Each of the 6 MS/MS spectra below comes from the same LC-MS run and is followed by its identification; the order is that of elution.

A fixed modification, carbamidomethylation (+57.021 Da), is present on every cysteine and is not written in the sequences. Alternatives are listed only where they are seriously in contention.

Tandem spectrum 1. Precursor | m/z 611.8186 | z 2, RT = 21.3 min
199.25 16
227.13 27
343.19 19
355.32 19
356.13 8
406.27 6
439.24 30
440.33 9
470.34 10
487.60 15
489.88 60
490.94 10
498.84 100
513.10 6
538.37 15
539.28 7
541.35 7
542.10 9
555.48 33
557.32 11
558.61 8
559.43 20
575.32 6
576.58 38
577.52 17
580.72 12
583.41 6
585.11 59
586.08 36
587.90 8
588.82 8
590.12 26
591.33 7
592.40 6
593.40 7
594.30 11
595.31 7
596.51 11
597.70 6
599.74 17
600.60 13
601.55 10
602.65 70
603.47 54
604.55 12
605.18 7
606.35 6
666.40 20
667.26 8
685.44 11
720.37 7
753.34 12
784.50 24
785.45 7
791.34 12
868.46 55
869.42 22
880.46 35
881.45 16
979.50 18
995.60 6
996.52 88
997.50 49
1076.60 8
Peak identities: 439.24: y3 +YEK, 538.37: y4 +V, 666.40: y6 +GA, 753.34: y7 +S, 868.46: y8 +D, 996.52: y9 +Q, 498.84: y9++, 555.48: y10++ +L, 227.13: b2 +IL, 355.32: b3 +Q, 470.34: b4 +D, 557.32: b5 +S, 685.44: b7 +GA, 784.50: b8 +V, 1076.60: b10 +YE, 979.50: y9-NH3, 199.25: a2, 602.65: prec-H2O++, 440.33: y3 isotope, 667.26: y6 isotope, 785.45: b8 isotope, 869.42: y8 isotope, 997.50: y9 isotope
Plausible peptides:
- ILQDSGAVYEK (confidence 0.99)
Formula: C54H87N13O19
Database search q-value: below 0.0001
From protein: Arginine--tRNA ligase (argS, A0ABT5USR9)
Residues: 287-297

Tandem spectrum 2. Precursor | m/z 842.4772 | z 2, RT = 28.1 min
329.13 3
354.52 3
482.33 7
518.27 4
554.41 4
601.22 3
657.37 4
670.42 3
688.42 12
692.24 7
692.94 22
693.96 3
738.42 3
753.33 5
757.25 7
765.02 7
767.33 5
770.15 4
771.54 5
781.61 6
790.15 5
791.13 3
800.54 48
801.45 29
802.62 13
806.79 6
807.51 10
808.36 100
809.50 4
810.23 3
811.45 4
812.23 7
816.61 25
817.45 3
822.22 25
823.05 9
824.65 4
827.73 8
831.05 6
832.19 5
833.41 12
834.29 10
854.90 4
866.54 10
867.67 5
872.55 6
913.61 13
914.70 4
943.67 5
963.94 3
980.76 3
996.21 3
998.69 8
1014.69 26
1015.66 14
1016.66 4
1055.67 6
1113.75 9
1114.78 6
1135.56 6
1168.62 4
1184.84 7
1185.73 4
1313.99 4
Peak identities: 800.54: y7, 913.61: y8 +I, 1014.69: y9 +T, 1113.75: y10 +V, 1184.84: y11 +A, 670.42: b6, 771.54: b7 +T, 482.33: b4-H2O, 554.41: b5-NH3, 866.54: b8-H2O, 833.41: prec-H2O++, 801.45: y7 isotope, 867.67: b8-H2O isotope, 914.70: y8 isotope, 1015.66: y9 isotope, 1114.78: y10 isotope, 1185.73: y11 isotope
Plausible peptides:
- EIQEAVTIPVMAKVR (confidence 0.90)
Formula: C74H130N20O22S
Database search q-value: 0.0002
From protein: Pyridoxal 5'-phosphate synthase subunit PdxS (pdxS, A0ABT5UWK1)
Residues: 65-79

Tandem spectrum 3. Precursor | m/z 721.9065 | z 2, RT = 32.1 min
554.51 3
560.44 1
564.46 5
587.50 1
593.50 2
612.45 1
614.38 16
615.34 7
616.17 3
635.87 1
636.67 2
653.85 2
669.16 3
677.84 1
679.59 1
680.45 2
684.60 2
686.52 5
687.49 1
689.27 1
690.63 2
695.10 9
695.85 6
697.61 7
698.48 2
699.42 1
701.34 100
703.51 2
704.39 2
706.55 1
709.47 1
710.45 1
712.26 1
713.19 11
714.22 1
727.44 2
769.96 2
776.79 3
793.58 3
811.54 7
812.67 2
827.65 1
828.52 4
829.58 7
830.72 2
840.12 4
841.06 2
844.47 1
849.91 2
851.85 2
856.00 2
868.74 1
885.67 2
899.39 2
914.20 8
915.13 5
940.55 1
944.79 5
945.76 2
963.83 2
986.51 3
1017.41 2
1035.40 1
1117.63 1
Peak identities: 614.38: y5, 727.44: y6 +L, 828.52: y7 +T, 986.51: y9 +SA, 829.58: b8, 713.19: prec-H2O++, 830.72: b8 isotope
Plausible peptides:
- VIIMSATLPDLNR (confidence 0.99)
Formula: C63H111N17O19S
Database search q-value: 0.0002

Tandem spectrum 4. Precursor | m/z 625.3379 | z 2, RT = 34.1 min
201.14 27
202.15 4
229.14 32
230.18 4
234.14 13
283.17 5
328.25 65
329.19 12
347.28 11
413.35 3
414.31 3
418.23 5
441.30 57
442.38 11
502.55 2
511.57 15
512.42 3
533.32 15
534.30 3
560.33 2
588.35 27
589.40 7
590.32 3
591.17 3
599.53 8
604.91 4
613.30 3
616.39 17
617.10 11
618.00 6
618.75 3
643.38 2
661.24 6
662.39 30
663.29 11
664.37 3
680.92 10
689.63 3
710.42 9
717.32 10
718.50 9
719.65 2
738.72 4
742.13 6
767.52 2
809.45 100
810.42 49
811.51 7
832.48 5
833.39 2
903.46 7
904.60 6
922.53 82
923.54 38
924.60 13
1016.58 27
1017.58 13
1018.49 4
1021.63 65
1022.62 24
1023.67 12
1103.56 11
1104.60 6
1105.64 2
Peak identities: 234.14: y2 +SK, 347.28: y3 +L, 418.23: y4 +A, 533.32: y5 +D, 662.39: y6 +E, 809.45: y7 +F, 922.53: y8 +I, 1021.63: y9 +V, 511.57: y9++, 229.14: b2 +DI, 328.25: b3 +V, 441.30: b4 +I, 588.35: b5 +F, 717.32: b6 +E, 832.48: b7 +D, 903.46: b8 +A, 1016.58: b9 +L, 1103.56: b10 +S, 201.14: a2, 413.35: a4, 616.39: prec-H2O++, 442.38: b4 isotope, 534.30: y5 isotope, 589.40: b5 isotope, 663.29: y6 isotope, 810.42: y7 isotope, 833.39: b7 isotope, 923.54: y8 isotope, 1017.58: b9 isotope, 1022.62: y9 isotope, 1104.60: b10 isotope
Plausible peptides:
- DIVIFEDALSK (confidence 0.99)
Formula: C57H92N12O19
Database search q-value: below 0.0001

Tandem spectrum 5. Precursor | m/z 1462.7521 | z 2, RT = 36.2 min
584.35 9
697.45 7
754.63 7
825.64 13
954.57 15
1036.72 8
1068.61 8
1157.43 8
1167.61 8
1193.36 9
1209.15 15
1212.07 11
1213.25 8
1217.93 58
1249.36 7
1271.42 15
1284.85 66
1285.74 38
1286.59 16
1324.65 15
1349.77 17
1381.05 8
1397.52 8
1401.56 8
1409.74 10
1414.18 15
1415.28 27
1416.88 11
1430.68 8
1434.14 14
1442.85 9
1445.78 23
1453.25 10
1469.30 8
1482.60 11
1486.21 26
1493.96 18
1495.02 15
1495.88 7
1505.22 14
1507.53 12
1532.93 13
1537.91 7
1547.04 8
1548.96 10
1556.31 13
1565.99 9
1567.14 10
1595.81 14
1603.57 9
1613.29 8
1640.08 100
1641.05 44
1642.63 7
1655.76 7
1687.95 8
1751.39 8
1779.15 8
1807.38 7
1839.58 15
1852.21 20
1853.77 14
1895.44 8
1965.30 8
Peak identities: 584.35: y5, 697.45: y6 +L, 754.63: y7 +G, 825.64: y8 +A, 954.57: y9 +E, 1381.05: y13, 1852.21: y17, 1965.30: y18 +L, 1217.93: y22++, 1430.68: b13, 1284.85: b12-NH3, 1640.08: b15-H2O, 1285.74: b12-NH3 isotope, 1641.05: b15-H2O isotope
Plausible peptides:
- YNGGVPKDELNNENLEALEAGLPNLLK (confidence 0.90)
Formula: C128H206N34O44
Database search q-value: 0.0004

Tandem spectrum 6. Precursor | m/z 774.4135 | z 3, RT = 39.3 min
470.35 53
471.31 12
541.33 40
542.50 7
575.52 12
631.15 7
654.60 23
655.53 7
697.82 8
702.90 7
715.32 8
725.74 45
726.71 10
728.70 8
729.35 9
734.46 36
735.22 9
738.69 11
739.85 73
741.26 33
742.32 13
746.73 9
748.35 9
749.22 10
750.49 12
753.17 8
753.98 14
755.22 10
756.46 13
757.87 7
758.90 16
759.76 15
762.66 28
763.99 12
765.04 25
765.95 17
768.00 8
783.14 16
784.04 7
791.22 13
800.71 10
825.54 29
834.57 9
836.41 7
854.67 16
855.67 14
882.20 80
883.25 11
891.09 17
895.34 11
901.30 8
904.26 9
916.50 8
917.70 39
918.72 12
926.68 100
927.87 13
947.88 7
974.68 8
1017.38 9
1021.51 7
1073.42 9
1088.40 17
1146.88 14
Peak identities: 470.35: y4, 541.33: y5 +A, 654.60: y6 +L, 741.26: y7 +S, 854.67: y8 +L, 947.88: y17++, 734.46: b13++, 834.57: b15++ +LS, 891.09: b16++ +L, 926.68: b17++ +A, 1088.40: b20++ +PLL, 836.41: y8-H2O, 825.54: b15-H2O++, 882.20: b16-H2O++, 917.70: b17-H2O++, 471.31: y4 isotope, 542.50: y5 isotope, 655.53: y6 isotope
Plausible peptides:
- LLSNPGCYTTCSILSLAPLLK (confidence 0.90)
Formula: C103H173N25O31S2
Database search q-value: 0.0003
From protein: N-acetyl-gamma-glutamyl-phosphate reductase (argC, A0AAC9W4J3)
Residues: 144-164

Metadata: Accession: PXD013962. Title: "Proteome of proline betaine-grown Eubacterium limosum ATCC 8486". Biological source: Eubacterium limosum. Protease for the digest: trypsin. The instrument used was Orbitrap Fusion. Fragments were measured at unit resolution, so match them within 0.5 m/z.